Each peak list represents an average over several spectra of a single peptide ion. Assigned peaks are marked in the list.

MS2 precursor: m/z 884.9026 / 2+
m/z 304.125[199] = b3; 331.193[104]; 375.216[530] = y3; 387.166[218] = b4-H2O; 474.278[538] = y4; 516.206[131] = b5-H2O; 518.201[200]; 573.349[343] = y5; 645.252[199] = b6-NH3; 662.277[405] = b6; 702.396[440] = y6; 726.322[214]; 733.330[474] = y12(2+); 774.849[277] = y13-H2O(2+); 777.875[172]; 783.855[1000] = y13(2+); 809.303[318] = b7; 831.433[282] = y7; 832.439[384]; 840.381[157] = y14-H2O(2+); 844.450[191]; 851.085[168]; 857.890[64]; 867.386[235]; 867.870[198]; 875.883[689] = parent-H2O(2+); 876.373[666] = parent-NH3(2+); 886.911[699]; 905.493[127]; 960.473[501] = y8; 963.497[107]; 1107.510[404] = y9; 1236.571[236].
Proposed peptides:
#1 AMTTEQM(+15.99)EEEVVDLK	99%
PTMs: oxidation on M7
Formula: C72H121N17O30S2
Intensity explained: 71%
Backbone bonds with an ion: 9 of 14
From protein: Large ribosomal subunit protein uL29c (RPL29, Q9SWI6)
Protein positions: 73-87
Protein's organism: Zea mays
Order not shown by the fragments: A1-M2, T4-Q6, D13-K15

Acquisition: The sample was prepared from Zea mays. Tandem mass spectra were obtained by CID.